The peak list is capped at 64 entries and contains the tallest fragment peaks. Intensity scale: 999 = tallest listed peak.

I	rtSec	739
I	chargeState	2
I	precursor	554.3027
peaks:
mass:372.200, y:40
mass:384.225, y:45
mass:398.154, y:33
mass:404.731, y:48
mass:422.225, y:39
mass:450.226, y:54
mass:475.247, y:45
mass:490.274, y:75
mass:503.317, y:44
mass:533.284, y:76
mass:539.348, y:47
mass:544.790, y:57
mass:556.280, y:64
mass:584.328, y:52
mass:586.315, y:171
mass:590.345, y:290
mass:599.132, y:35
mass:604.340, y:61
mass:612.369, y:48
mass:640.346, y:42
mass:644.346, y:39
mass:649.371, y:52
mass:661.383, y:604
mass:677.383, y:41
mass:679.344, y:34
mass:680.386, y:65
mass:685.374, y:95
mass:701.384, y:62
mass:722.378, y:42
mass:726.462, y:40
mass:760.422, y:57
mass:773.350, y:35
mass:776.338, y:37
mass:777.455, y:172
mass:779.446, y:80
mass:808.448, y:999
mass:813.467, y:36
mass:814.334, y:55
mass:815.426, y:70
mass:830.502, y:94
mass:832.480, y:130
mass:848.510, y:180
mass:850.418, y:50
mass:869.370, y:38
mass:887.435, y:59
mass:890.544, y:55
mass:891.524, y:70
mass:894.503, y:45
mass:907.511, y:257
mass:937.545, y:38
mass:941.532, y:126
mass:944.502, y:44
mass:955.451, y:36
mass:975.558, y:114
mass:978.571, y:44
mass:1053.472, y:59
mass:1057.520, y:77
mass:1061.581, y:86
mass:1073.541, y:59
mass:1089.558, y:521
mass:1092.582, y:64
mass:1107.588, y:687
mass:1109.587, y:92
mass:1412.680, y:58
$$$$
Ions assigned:
404.731 y7^2
503.317 y4
590.345 y5
644.346 y6-17
661.383 y6
808.448 y7
907.511 y8
978.571 y9
1107.588 precursor
Peptide call: EAVFASEVKK
Confidence: near certain, 99%
Mods: none; Monoisotopic mass: 1106.5972 Da; Share of listed intensity explained: 43%; Backbone bonds with an ion: 6 of 9; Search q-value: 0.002

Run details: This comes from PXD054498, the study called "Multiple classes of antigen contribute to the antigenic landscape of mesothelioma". Material from Homo sapiens was analysed. Conditions of this sample: material: pleural effusion cells; clinical group: epithelioid malignant pleural mesothelioma; extract: HLA class I peptides (W6/32 immunoprecipitation). The peptides went into the measurement without being digested by a protease. Instrument used: Bruker Daltonics timsTOF series.